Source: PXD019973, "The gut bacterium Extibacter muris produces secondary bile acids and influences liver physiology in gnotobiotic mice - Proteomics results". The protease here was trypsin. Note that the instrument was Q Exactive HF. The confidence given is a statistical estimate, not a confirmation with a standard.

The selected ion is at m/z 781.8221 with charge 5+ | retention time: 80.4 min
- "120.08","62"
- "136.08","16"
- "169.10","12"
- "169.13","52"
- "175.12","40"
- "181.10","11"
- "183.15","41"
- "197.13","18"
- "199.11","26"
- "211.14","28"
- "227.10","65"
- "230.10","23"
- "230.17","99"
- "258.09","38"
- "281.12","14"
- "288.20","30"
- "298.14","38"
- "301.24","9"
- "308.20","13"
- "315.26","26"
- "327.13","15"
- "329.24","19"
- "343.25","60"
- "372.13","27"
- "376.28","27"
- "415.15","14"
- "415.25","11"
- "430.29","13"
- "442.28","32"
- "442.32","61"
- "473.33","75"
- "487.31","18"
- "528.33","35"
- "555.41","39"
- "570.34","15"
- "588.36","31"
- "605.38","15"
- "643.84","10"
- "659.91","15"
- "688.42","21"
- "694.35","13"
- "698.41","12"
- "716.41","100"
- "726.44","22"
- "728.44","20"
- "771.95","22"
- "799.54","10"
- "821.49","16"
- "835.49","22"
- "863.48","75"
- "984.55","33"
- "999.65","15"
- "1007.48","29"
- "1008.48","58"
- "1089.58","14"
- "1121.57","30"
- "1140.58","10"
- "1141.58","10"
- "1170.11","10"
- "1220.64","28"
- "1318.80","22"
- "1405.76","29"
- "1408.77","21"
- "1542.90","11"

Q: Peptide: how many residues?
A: Residues: 32.

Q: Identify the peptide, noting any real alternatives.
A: (tmt)-VTGTQFPEAPLPVPC(cam)NPNDVSHGYVTVK(tmt)PGIR
Assignment confidence: 0.99

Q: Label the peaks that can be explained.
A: y1 +R = 175.12, y2 +I = 288.20, y4 +PG = 442.28, y5 +K(tmt) = 799.54, y7 +TV = 999.65, y10 +GYV = 1318.80, y10 2+ = 659.91, y11 2+ +H = 728.44, y12 +S = 1542.90, y12 2+ = 771.95, y13 2+ +V = 821.49, y16 2+ +PND = 984.55, y19 2+ +PC(cam)N = 1170.11, y24 2+ = 1408.77, b1 +(tmt)-V = 329.24, b2 +T = 430.29, b3 +G = 487.31, b4 +T = 588.36, b5 +Q = 716.41, b6 +F = 863.48, b8 +PE = 1089.58, b4-H2O = 570.34, b5-H2O = 698.41, a1 = 301.24, a5 = 688.42, a6 = 835.49, int. PEA = 298.14, int. PLP = 308.20, int. PND = 327.13, int. PC(cam)N = 372.13, imm F = 120.08, imm Y = 136.08, intact tag = 230.17

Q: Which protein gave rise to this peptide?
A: Bifunctional epoxide hydrolase 2 (Ephx2, P34914), residues 216 to 247.